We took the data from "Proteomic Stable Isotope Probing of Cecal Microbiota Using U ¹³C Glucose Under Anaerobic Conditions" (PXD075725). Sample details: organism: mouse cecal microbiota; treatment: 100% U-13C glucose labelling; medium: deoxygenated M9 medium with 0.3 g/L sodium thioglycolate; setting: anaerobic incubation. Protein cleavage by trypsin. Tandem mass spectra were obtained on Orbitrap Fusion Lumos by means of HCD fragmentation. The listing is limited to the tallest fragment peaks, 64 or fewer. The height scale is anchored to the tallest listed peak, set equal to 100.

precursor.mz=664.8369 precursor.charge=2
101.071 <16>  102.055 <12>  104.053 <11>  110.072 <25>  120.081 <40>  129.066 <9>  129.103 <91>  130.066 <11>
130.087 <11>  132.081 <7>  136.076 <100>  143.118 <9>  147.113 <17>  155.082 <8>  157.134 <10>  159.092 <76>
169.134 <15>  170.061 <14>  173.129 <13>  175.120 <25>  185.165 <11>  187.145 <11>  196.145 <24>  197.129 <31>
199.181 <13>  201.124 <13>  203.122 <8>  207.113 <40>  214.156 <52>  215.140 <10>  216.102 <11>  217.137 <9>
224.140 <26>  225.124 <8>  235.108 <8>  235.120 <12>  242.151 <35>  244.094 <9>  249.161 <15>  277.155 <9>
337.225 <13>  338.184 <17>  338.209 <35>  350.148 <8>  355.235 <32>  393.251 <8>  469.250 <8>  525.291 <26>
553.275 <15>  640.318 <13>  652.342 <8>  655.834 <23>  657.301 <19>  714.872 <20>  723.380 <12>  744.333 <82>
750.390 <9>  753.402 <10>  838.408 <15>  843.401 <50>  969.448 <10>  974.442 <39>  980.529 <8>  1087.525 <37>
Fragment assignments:
mz,ion
338.184,y2
657.301,y5
744.333,y6
843.401,y7
974.442,y8
1087.525,y9
242.151,b2
355.235,b3
224.140,b2-H2O
225.124,b2-NH3
337.225,b3-H2O
338.209,b3-NH3
469.250,b4-NH3
101.071,a1
214.156,a2
655.834,prec-H2O^2
104.053,immonium M
120.081,immonium F
136.076,immonium Y
First choice: QLLMVSGFDRY
Estimated confidence: 0.99
PTMs: none
Chemical formula: C60H93N15O17S
Share of listed intensity explained: 46%
Bonds covered: 6 of 10
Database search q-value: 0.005
Termini: one end was not made by the enzyme